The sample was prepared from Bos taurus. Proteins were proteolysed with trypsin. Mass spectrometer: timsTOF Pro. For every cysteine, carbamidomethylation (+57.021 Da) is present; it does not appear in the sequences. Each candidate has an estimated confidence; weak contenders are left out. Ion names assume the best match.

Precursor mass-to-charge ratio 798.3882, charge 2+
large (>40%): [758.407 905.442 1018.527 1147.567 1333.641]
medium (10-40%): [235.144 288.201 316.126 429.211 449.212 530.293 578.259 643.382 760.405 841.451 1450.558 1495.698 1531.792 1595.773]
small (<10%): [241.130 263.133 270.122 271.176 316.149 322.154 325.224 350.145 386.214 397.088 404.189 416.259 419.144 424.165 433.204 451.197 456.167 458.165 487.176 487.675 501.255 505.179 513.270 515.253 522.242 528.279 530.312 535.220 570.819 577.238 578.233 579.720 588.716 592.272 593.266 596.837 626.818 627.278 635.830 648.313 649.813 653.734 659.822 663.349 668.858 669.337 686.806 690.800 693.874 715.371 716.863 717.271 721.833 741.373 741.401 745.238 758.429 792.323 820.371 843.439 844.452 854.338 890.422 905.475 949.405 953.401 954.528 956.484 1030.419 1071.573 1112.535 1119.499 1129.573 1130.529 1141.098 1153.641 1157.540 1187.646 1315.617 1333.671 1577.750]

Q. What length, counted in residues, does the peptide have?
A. Residues: 12.

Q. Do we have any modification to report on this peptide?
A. Yes: oxidation on M6.

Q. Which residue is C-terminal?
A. Arginine (R)

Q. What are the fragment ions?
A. [(288.201, "y2 +IR"), (416.259, "y3 +Q"), (530.293, "y4 +N"), (643.382, "y5 +L"), (758.407, "y6 +D"), (905.442, "y7 +M[+15.9949]"), (1018.527, "y8 +L"), (1147.567, "y9 +E"), (1333.641, "y10 +W"), (263.133, "b2 +VY"), (449.212, "b3 +W"), (578.259, "b4 +E"), (953.401, "b7 +LM[+15.9949]D"), (271.176, "y2-NH3"), (513.270, "y4-NH3"), (841.451, "y7-CH4SO"), (954.528, "y8-CH4SO"), (501.255, "y8-NH3++"), (1130.529, "y9-NH3"), (820.371, "b6-H2O"), (235.144, "a2"), (1595.773, "p"), (316.126, "internal WE"), (322.154, "internal YW-CO"), (350.145, "internal YW"), (429.211, "internal WEL"), (592.272, "internal YWEL")]

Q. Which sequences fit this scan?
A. VYWELM[+15.9949]DLNQIR
Match confidence: 0.99